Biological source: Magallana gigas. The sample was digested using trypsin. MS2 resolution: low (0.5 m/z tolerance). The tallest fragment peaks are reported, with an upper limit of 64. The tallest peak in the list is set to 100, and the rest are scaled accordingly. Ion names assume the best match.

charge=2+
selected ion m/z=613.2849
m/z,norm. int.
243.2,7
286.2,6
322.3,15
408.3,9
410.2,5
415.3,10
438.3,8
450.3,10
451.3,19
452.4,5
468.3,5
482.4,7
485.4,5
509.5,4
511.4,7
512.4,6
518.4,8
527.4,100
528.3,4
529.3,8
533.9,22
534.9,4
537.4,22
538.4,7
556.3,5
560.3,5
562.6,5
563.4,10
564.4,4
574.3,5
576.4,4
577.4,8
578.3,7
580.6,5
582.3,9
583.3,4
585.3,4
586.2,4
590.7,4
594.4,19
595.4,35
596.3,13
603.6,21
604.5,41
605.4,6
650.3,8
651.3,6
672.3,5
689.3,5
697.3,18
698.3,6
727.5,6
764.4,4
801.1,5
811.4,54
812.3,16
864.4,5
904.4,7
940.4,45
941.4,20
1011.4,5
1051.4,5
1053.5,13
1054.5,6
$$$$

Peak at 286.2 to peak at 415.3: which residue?
The observed gap, 129.1, agrees with the residue mass of glutamate (E), 129.0.

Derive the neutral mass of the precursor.
1224.555 Da, from (m/z − 1.00728) × 2.

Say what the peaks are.
y2 at 322.3, y3 at 450.3, y4 at 537.4, y5 at 697.3, y6 at 811.4, y7 at 940.4, y8 at 1053.5, y8^2+ at 527.4, b3 at 286.2, b4 at 415.3, b5 at 529.3, b6 at 689.3, b8 at 904.4, b9 at 1051.4, b5-H2O at 511.4, b6-NH3 at 672.3, p-H2O^2+ at 604.5, y4 isotope at 538.4, y5 isotope at 698.3, y6 isotope at 812.3, y7 isotope at 941.4, y8 isotope at 1054.5

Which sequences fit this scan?
TAIENC(+57.02)SQFR, near certain, 99%